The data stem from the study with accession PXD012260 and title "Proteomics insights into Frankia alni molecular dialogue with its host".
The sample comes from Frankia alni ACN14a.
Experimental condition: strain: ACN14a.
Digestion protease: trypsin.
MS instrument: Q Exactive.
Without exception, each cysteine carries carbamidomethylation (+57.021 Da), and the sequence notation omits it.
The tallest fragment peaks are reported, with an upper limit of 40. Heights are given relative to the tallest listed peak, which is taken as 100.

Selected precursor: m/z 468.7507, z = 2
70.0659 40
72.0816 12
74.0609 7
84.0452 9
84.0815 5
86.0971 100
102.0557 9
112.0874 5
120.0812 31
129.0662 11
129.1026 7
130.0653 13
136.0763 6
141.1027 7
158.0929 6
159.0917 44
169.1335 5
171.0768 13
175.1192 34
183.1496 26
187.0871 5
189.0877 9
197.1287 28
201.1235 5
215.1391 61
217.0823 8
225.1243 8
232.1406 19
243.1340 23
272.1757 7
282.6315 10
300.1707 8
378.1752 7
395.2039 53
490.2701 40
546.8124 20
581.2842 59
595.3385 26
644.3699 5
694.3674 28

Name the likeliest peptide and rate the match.
ELLWYGR, probability 99%

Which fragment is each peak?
[(84.0452, "immonium E-H2O"), (86.0971, "immonium L/I"), (102.0557, "a1"), (112.0874, "immonium R-NH3"), (136.0763, "immonium Y"), (158.0929, "y1-NH3"), (159.0917, "immonium W"), (175.1192, "y1"), (215.1391, "a2"), (225.1243, "b2-H2O"), (232.1406, "y2"), (243.1340, "b2"), (272.1757, "internal LW-CO"), (282.6315, "y4-NH3^2"), (300.1707, "internal LW"), (378.1752, "y3-NH3"), (395.2039, "y3"), (581.2842, "y4"), (694.3674, "y5")]